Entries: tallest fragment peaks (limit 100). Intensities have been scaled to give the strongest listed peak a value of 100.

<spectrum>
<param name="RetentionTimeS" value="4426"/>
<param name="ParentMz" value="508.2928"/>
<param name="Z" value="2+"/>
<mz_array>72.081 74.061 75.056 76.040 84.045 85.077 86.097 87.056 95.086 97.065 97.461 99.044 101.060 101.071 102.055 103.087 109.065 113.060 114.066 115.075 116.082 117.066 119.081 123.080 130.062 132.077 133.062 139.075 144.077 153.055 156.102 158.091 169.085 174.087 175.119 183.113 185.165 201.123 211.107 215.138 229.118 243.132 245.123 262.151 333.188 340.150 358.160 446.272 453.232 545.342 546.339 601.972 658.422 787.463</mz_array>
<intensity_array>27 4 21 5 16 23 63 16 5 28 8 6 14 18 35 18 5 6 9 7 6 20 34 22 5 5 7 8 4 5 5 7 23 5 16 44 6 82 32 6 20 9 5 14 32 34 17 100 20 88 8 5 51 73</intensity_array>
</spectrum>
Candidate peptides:
1. EVELVLASR [99%]
Modified residues: none
Elemental formula: C44H78N12O15
Precursor mass error: +0.1 ppm
Explained intensity: 65%
Protein match: Uncharacterized protein (CHLRE_17g712300v5, A0A2K3CPR2)
Protein positions: 373-381
Taxon: Chlamydomonas reinhardtii
Precursor neutral mass: 1014.571 Da
Peak assignments:
| m/z | ion |
|---|---|
| 72.081 | imm(V) |
| 84.045 | imm(E-H2O) |
| 86.097 | imm(L/I) |
| 102.055 | a1 |
| 158.091 | y1-NH3 |
| 175.119 | y1 |
| 201.123 | a2 |
| 211.107 | b2-H2O |
| 215.138 | internal-EL-CO |
| 229.118 | b2 |
| 243.132 | internal-EL |
| 245.123 | y2-NH3 |
| 262.151 | y2 |
| 333.188 | y3 |
| 340.150 | b3-H2O |
| 358.160 | b3 |
| 446.272 | y4 |
| 453.232 | b4-H2O |
| 545.342 | y5 |
| 658.422 | y6 |
| 787.463 | y7 |

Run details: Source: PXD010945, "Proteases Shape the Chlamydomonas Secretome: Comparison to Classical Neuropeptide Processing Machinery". Origin (species): Chlamydomonas reinhardtii. Sample details: material: soluble secretome of mating gametes; extract: SDS-PAGE gel slice, tryptic digest. Digestion: trypsin. Recorded on Orbitrap Fusion.